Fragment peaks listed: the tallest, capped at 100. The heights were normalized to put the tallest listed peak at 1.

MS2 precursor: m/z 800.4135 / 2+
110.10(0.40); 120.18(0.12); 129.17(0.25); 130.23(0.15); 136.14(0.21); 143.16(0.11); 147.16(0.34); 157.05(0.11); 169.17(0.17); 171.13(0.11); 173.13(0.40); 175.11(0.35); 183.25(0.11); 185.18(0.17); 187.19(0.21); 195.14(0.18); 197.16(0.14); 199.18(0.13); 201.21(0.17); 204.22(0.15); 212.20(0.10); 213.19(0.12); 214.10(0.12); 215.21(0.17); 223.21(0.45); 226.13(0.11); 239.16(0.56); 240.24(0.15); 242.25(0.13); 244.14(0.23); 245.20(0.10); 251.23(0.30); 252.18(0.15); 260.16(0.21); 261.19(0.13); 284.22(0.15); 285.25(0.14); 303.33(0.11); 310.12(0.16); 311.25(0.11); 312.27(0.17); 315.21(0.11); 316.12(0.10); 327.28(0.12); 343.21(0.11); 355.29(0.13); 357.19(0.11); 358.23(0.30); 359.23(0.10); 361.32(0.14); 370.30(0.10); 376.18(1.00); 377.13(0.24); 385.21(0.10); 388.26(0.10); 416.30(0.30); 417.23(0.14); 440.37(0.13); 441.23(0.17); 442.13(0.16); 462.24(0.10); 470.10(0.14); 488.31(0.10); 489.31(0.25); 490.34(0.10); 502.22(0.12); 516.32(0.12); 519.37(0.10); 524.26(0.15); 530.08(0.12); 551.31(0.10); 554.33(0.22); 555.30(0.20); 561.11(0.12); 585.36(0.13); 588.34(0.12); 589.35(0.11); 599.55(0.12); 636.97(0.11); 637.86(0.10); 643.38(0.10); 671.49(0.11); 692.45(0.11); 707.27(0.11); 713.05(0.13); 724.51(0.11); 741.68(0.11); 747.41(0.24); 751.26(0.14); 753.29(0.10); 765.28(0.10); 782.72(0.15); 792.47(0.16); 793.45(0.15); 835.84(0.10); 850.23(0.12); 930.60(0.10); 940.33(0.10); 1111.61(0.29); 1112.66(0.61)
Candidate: THHIPVDEFYTLK, probability 99%
Molecular formula: C75H110N18O21
Monoisotopic mass: 1598.8093 Da
Mass error: +2.0 ppm
Matched intensity: 28%
Cleavages seen: 8 of 12
Measured neutral mass: 1598.812 Da
Stretches of unproven order: T1-H2, P5-E8
Identified fragments: 147.16 (y1), 260.16 (y2), 361.32 (y3), 524.26 (y4), 671.49 (y5), 1111.61 (y9), 239.16 (b2), 376.18 (b3), 489.31 (b4), 129.17 (y1-H2O), 242.25 (y2-H2O), 358.23 (b3-H2O), 110.10 (imm(H)), 120.18 (imm(F)), 136.14 (imm(Y)), 359.23 (b3-H2O isotope), 377.13 (b3 isotope), 490.34 (b4 isotope)

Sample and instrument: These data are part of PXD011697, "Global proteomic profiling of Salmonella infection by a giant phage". Sample species: Salmonella phage SPN3US. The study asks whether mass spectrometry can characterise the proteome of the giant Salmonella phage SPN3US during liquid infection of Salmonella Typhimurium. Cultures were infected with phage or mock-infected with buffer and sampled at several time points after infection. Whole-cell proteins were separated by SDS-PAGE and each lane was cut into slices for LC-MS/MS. Conditions of this sample: material: cells; medium: M9CA medium with glucose. The enzyme used for digestion was trypsin. Instrument of acquisition: Orbitrap Fusion Lumos. The fragment scans are low resolution (about ±0.5 m/z).